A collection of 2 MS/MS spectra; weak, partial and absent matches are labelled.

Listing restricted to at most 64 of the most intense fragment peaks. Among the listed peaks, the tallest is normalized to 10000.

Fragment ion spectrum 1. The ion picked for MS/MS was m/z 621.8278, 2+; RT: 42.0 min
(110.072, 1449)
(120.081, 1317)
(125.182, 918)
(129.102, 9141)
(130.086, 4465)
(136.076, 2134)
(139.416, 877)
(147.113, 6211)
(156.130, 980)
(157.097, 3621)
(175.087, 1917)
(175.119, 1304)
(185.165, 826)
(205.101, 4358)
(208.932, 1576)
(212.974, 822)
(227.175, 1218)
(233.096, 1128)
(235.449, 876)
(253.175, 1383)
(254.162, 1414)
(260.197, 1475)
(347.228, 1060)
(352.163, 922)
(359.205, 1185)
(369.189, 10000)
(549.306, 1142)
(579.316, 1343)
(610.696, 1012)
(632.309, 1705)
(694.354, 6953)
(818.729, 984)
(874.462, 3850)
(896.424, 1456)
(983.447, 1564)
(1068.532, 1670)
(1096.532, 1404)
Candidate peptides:
  RPDPIDW(ox)SLK (prob. 0.90)
PTMs: oxidation on W7
Molecular formula: C56H87N15O17
Calculated monoisotopic mass: 1241.6404 Da
Precursor mass error: +0.5 ppm
Bond coverage: 7 of 9
Protein's organism: Homo sapiens
Measured neutral mass: 1241.641 Da
Peak identities:
mz,ion
147.113,y1
260.197,y2
347.228,y3
549.306,y4
874.462,y7
254.162,b2
369.189,b3
579.316,b5
694.354,b6
896.424,b7
983.447,b8
1096.532,b9
129.102,y1-H2O
130.086,y1-NH3
1068.532,y9-H2O
352.163,b3-NH3

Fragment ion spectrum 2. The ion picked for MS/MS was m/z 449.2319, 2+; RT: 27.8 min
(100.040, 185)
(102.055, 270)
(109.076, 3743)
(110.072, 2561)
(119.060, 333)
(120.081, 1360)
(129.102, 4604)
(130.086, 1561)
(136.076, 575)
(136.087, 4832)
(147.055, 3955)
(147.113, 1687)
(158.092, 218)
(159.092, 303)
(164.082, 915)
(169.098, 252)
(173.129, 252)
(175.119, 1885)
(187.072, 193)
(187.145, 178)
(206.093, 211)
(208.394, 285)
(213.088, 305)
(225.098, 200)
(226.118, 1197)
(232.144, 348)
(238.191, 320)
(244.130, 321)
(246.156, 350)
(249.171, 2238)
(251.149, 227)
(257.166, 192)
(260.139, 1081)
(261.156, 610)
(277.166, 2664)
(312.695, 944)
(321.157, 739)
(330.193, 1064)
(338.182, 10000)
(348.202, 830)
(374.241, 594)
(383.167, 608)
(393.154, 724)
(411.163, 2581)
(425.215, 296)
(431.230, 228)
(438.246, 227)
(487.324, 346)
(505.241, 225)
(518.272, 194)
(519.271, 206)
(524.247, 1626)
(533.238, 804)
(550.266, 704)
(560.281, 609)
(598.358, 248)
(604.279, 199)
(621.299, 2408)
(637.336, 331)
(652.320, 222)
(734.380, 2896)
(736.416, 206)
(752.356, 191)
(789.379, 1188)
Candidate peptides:
  (+26)-HLAPDYR (prob. 0.75)
Measured neutral mass: 896.449 Da
Peak identities:
mz,ion
175.119,y1
338.182,y2
550.266,y4
621.299,y5
734.380,y6
164.082,b1
277.166,b2
348.202,b3
560.281,b5
158.092,y1-NH3
321.157,y2-NH3
533.238,y4-NH3
604.279,y5-NH3
330.193,b3-H2O
136.087,a1
249.171,a2
169.098,internal-AP
213.088,internal-PD
110.072,imm. H
136.076,imm. Y

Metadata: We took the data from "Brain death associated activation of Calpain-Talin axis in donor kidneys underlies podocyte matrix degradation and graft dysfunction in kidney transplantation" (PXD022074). The sample originates from Homo sapiens. Sample conditions: run type: fraction series; material: kidney cortex biopsy, pooled; fraction: gel slice 14. The peptides result from digestion with trypsin. Acquired on Q Exactive HF.